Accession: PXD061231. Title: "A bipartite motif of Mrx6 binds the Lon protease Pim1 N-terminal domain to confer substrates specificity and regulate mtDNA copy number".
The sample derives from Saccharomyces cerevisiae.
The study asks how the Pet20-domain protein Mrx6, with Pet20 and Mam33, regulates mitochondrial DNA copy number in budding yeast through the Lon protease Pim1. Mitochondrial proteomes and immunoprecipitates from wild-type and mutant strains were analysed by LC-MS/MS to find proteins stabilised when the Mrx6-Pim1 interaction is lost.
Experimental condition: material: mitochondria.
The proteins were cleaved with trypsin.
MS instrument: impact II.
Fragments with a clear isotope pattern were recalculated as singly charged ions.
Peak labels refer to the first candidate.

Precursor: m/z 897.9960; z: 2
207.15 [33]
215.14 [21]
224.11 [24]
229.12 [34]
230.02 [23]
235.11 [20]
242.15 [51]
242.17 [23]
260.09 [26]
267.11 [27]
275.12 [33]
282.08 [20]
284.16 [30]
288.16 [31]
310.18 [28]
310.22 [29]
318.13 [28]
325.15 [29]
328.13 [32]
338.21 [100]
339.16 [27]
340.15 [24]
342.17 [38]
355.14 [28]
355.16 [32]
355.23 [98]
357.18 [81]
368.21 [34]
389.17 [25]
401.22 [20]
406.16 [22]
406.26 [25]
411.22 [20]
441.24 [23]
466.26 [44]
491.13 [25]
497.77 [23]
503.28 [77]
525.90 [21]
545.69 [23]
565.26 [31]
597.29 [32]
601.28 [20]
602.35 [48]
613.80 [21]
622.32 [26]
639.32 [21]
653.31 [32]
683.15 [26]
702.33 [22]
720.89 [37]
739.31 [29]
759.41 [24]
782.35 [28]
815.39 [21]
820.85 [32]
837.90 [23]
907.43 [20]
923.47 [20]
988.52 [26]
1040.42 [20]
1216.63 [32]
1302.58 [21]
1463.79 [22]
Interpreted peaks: y4 = 503.28; y5 +V = 602.35; y9 = 988.52; y11 +DI = 1216.63; b3 +[-17.0265]-QLL = 338.21; b4 +Q = 466.26; y13-NH3 2+ = 720.89; a3 = 310.22
Call: [-17.0265]-QLLQLDISGLEVNLEK
How sure: 0.90
Elemental formula: C80H135N19O27; Calculated monoisotopic mass: 1793.9775 Da; Precursor error: -0.0 ppm; Cleavages seen: 6 of 15; Source protein: Small ribosomal subunit protein uS17m (MRPS17, Q03246); Location: 163-178; Organism: Saccharomyces cerevisiae; Neutral mass: 1793.977 Da; Residues whose order the peaks leave open: Q1-L3, D6-I7, S8-E11, N13-K16